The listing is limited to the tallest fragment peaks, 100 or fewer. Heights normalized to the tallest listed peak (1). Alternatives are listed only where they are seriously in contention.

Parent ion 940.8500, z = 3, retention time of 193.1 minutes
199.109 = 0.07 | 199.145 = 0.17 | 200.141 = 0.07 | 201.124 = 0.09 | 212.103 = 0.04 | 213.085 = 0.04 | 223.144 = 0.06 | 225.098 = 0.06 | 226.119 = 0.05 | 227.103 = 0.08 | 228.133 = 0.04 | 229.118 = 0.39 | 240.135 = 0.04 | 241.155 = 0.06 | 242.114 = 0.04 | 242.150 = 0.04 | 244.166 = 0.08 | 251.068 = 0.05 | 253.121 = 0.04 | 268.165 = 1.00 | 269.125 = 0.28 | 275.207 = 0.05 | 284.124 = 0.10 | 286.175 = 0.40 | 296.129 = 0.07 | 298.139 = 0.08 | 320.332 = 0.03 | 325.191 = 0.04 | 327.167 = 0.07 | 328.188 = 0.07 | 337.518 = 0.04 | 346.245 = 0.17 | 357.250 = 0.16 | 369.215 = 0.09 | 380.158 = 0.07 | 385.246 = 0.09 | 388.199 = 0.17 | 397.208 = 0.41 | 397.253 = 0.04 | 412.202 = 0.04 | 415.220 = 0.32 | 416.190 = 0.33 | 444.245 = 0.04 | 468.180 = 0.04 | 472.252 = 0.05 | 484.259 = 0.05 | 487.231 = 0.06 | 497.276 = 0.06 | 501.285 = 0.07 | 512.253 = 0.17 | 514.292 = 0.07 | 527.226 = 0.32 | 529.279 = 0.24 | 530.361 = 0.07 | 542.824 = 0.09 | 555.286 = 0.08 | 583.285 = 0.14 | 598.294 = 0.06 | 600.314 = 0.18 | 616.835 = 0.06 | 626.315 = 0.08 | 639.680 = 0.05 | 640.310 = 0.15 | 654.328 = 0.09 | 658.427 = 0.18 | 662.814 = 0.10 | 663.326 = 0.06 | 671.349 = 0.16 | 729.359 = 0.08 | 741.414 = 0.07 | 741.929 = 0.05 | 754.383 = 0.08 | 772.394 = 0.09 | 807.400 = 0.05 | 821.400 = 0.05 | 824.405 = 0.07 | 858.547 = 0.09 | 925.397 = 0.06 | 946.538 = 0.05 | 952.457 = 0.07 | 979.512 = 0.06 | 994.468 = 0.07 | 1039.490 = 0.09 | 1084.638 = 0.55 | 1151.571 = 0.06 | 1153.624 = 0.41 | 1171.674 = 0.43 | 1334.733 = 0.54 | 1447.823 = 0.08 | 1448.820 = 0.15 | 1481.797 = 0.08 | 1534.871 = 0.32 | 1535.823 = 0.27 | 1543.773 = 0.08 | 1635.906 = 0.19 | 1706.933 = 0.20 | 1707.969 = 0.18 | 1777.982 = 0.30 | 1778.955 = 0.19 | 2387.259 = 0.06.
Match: VSVVEPGNFIAATSLYSPESIQAIAKK as its M+1 isotope
Estimated probability: 90%
Not ruled out: none
Calculated monoisotopic mass: 2818.5117 Da; From protein: D-beta-hydroxybutyrate dehydrogenase, mitochondrial (BDH1, Q02338); Precursor neutral mass: 2819.528 Da (M+1 peak); Order taken from the database: V1-V3, P6-I10, P18-E19, S20-I21, A23-I24
Fragment assignments: 268.165 b_3-H2O | 1084.638 y_10 | 1334.733 y_12 | 1171.674 y_11 | 1153.624 y_22^2 | 286.175 b_3 | 1534.871 y_14 | 415.220 internal SVVE | 1777.982 y_17 | 269.125 internal PGN | 529.279 internal PGNFI | 1706.933 y_16 | 1635.906 y_15 | 600.314 internal PGNFIA | 658.427 y_6 | 346.245 y_3 | 357.250 a_4 | 1448.820 y_13 13C | 284.124 internal EPG | 385.246 b_4 | 542.824 y_10^2 | 858.547 y_8 | 1447.823 y_13 | 626.315 internal PESIQA | 514.292 b_5 | 328.188 internal VVE | 530.361 y_5 | 275.207 y_2

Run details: The sample under study is from Homo sapiens. Sample details: material: colon mucosa biopsy (sigmoid); clinical group: ulcerative colitis (non-inflamed tissue); method: nanoLC C18, Q Exactive Plus, positive DDA, label-free. Proteins were subjected to digestion with trypsin. Acquired with HCD fragmentation.